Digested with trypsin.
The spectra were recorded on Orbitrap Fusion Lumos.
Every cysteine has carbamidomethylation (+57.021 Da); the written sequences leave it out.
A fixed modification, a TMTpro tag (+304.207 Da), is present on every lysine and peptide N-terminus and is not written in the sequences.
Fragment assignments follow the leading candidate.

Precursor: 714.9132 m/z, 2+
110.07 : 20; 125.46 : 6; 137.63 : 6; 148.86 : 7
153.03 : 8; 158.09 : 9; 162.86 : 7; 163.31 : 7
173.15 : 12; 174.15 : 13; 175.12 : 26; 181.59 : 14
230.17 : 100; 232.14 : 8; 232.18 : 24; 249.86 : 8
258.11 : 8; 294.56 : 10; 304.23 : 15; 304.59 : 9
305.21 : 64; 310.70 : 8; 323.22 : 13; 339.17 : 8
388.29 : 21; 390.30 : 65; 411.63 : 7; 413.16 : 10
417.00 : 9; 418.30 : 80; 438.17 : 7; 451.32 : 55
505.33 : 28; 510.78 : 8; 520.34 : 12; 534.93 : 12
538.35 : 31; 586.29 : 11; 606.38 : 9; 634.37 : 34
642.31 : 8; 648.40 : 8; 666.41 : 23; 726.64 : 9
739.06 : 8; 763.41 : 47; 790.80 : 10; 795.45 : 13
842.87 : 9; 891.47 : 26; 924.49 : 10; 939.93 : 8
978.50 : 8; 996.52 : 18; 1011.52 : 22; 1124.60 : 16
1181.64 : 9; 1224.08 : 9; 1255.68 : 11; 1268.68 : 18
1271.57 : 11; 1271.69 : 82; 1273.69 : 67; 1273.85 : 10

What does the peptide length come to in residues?
It contains 7 residues.

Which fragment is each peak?
y(1) +K = 451.32; y(2) +S = 538.35; y(3) +Q = 666.41; y(4) +E = 795.45; y(5) +E = 924.49; y(6) +S = 1011.52; b(1) +L = 418.30; b(2) +S = 505.33; b(3) +E = 634.37; b(4) +E = 763.41; b(5) +Q = 891.47; b(6) +S = 978.50; y(2)-H2O = 520.34; y(3)-H2O = 648.40; a(1) = 390.30; a(3) = 606.38; intact tag = 305.21

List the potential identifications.
LSEEQSK - 0.99